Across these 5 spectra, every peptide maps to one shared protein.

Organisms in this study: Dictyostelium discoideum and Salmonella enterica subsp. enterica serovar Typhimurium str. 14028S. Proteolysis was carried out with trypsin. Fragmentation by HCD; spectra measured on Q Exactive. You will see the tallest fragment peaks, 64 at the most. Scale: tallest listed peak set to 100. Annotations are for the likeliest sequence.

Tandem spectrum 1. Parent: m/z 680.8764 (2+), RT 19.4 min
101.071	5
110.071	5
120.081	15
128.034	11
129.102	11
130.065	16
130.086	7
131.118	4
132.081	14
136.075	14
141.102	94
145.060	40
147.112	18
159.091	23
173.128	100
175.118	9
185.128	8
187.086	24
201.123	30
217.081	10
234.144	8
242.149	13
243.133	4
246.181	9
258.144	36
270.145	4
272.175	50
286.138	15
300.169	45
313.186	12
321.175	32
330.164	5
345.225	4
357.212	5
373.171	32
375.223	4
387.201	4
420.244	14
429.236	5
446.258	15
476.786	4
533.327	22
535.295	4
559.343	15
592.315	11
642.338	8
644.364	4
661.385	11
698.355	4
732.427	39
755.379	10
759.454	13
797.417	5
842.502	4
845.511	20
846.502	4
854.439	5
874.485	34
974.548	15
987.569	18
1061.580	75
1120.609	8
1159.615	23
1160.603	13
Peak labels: 147.112 y1; 234.144 y2; 321.175 y3; 420.244 y4; 533.327 y5; 661.385 y6; 732.427 y7; 845.511 y8; 974.548 y9; 1061.580 y10; 300.169 b2; 387.201 b3; 129.102 y1-18; 130.086 y1-17; 644.364 y6-17; 272.175 a2; 313.186 internal IAQ; 330.164 internal SEI; 101.071 imm Q; 159.091 imm W
Proposed peptide: LWSEIAQLVSSK (confident)

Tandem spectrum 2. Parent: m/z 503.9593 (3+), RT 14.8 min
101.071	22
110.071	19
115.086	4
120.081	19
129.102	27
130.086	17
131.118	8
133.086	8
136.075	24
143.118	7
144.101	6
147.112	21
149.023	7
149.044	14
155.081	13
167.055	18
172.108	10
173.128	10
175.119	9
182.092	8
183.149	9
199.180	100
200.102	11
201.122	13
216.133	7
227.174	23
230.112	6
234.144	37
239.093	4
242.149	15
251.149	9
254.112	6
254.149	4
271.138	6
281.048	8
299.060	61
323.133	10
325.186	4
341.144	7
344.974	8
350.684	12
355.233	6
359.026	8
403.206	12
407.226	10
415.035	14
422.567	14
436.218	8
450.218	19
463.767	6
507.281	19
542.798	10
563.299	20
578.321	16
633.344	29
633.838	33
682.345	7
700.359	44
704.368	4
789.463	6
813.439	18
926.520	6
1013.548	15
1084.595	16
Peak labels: 147.112 y1; 234.144 y2; 450.218 y4; 563.299 y5; 700.359 y6; 350.684 y6^2+; 813.439 y7; 407.226 y7^2+; 926.520 y8; 463.767 y8^2+; 1013.548 y9; 507.281 y9^2+; 1084.595 y10; 542.798 y10^2+; 578.321 y11^2+; 227.174 b2; 355.233 b3; 129.102 y1-18; 130.086 y1-17; 216.133 y2-18; 682.345 y6-18; 633.344 y12-18^2+; 633.838 y12-17^2+; 199.180 a2; 172.108 internal QA-28; 173.128 internal SL-28; 200.102 internal QA; 201.122 internal SL; 230.112 internal AAS; 242.149 internal LQ; 251.149 internal LH; 271.138 internal QAA; 101.071 imm Q; 110.071 imm H
Proposed peptide: LLQAASLLHLSESK (confident)

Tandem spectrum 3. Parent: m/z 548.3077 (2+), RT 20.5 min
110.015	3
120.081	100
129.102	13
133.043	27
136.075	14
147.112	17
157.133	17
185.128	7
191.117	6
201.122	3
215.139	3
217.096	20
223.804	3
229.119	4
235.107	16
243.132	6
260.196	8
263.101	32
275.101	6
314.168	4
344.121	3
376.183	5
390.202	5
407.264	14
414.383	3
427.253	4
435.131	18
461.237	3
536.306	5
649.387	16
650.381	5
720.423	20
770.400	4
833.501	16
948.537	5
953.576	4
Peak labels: 147.112 y1; 260.196 y2; 407.264 y3; 536.306 y4; 649.387 y5; 720.423 y6; 833.501 y7; 948.537 y8; 263.101 b2; 376.183 b3; 129.102 y1-18; 235.107 a2; 157.133 internal LA-28; 185.128 internal LA; 201.122 internal DL-28; 215.139 internal LE-28; 229.119 internal DL; 243.132 internal LE; 314.168 internal ALE; 390.202 internal LEF; 427.253 internal LALE; 461.237 internal ALEF; 120.081 imm F
Proposed peptide: FDLALEFLK (confident)

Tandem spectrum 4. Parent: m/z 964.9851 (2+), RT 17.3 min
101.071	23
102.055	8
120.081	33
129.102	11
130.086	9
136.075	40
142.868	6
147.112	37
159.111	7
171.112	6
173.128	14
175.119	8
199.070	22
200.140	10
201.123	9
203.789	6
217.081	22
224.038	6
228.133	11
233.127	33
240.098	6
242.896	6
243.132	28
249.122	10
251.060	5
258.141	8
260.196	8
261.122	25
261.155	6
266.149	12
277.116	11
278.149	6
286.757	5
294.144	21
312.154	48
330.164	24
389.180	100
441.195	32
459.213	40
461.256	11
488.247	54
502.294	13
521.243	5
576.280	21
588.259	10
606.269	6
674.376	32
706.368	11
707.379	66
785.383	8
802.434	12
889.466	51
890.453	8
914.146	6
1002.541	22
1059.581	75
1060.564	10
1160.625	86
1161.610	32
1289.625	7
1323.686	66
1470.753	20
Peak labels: 147.112 y1; 260.196 y2; 502.294 y4; 674.376 y6; 802.434 y7; 889.466 y8; 1002.541 y9; 1059.581 y10; 1160.625 y11; 1323.686 y12; 1470.753 y13; 217.081 b2; 330.164 b3; 459.213 b4; 606.269 b5; 129.102 y1-18; 130.086 y1-17; 199.070 b2-18; 312.154 b3-18; 441.195 b4-18; 588.259 b5-18; 102.055 a1; 171.112 internal GL; 173.128 internal SL-28; 201.123 internal SL; 243.132 internal LE; 249.122 internal EF-28; 258.141 internal GLS; 277.116 internal EF; 101.071 imm Q; 120.081 imm F; 136.075 imm Y
Proposed peptide: ESLEFYTGLSQTANQIK (confident)

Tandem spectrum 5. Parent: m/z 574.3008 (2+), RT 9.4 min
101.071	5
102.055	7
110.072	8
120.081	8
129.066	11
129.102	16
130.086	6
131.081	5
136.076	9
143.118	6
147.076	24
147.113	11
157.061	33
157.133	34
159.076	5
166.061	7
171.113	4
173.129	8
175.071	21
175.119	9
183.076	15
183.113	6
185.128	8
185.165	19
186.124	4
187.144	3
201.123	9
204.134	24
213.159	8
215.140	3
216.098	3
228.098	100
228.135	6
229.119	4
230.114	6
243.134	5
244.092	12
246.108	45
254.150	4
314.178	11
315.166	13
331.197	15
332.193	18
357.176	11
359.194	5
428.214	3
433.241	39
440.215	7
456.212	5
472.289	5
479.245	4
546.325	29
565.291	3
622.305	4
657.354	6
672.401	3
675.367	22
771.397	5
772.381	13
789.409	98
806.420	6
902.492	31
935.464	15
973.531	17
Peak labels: 147.113 y1; 204.134 y2; 332.193 y3; 433.241 y4; 546.325 y5; 675.367 y6; 789.409 y7; 902.492 y8; 973.531 y9; 175.071 b2; 246.108 b3; 359.194 b4; 129.102 y1-18; 130.086 y1-17; 186.124 y2-18; 315.166 y3-17; 657.354 y6-18; 771.397 y7-18; 772.381 y7-17; 157.061 b2-18; 228.098 b3-18; 456.212 b5-17; 147.076 a2; 331.197 a4; 565.291 prec-18^2+; 131.081 internal SA-28; 157.133 internal AI-28; 159.076 internal SA; 185.128 internal AI; 187.144 internal LT-28; 215.140 internal LT; 216.098 internal NE-28; 228.135 internal IN; 230.114 internal TQ; 243.134 internal EL; 244.092 internal NE; 357.176 internal INE; 428.214 internal AINE; 101.071 imm Q; 102.055 imm E
Proposed peptide: SSAINELTQGK (confident)

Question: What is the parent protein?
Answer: Clustered mitochondria protein homolog (clua, O15818, Dictyostelium discoideum).

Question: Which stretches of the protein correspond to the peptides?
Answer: LLQAASLLHLSESK (592-605), SSAINELTQGK (868-878), LWSEIAQLVSSK (879-890), FDLALEFLK (1097-1105), ESLEFYTGLSQTANQIK (1166-1182).

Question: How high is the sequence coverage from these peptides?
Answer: Of the 1320 residues in the protein, the peptides cover 63, or 5%.